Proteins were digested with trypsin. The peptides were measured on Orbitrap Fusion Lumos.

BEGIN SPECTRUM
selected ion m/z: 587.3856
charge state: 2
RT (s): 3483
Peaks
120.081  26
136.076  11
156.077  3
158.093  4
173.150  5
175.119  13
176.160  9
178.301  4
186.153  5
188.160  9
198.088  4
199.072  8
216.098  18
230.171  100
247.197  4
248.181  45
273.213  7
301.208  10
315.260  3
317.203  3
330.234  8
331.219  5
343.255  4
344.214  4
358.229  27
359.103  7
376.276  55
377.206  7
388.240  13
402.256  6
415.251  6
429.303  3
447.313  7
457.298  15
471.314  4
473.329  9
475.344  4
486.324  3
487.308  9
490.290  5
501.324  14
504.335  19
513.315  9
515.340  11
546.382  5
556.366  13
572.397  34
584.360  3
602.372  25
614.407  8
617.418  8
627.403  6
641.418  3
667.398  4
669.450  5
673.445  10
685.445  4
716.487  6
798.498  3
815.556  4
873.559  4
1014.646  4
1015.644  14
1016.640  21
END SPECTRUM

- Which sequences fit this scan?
  [+229.1629]-ASLTPVK[+229.1629] (confidence 99%)

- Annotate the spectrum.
  230.171 cleaved tag; 273.213 a1; 301.208 b1; 376.276 y1; 388.240 b2; 473.329 a3; 475.344 y2; 501.324 b3; 572.397 y3; 584.360 b4-H2O; 602.372 b4; 673.445 y4; 798.498 b6; 873.559 y6

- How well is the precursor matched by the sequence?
  theoretical_mz=587.3840; error=+2.7 ppm.